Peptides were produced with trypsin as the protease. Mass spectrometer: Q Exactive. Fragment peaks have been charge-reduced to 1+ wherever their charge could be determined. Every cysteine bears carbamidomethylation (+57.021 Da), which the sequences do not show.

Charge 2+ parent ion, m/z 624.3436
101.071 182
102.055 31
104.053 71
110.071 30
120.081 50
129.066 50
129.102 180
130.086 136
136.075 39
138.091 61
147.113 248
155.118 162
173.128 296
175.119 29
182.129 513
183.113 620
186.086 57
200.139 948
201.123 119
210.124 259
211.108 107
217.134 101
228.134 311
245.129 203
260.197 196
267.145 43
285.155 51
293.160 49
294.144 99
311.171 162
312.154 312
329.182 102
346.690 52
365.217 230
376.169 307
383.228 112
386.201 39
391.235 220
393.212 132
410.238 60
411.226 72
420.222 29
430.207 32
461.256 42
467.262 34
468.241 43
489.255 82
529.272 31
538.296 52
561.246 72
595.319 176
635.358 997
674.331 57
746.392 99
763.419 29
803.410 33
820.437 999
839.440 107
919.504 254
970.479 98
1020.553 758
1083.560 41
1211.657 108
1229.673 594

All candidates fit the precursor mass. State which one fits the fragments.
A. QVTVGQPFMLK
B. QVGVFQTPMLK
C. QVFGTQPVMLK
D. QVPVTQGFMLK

QVTVGQPFMLK, listed as A.

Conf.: 99%
Ion assignments: 101.071 a1 | 104.053 imm(M) | 120.081 imm(F) | 129.102 y1-H2O | 130.086 y1-NH3 | 147.113 y1 | 173.128 VT-CO internal | 183.113 VT-H2O internal | 186.086 GQ internal | 200.139 a2 | 201.123 VT internal | 210.124 b2-H2O | 211.108 b2-NH3 | 217.134 PF-CO internal | 228.134 b2 | 245.129 PF internal | 260.197 y2 | 285.155 VGQ internal | 311.171 b3-H2O | 312.154 b3-NH3 | 329.182 b3 | 376.169 PFM internal | 386.201 TVGQ internal | 391.235 y3 | 410.238 b4-H2O | 411.226 b4-NH3 | 430.207 GQPF internal | 467.262 b5-H2O | 468.241 b5-NH3 | 489.255 PFML internal | 595.319 b6-H2O | 635.358 y5 | 746.392 y6-NH3 | 763.419 y6 | 803.410 y7-NH3 | 820.437 y7 | 839.440 b8-H2O | 919.504 y8 | 970.479 b9-H2O | 1020.553 y9 | 1083.560 b10-H2O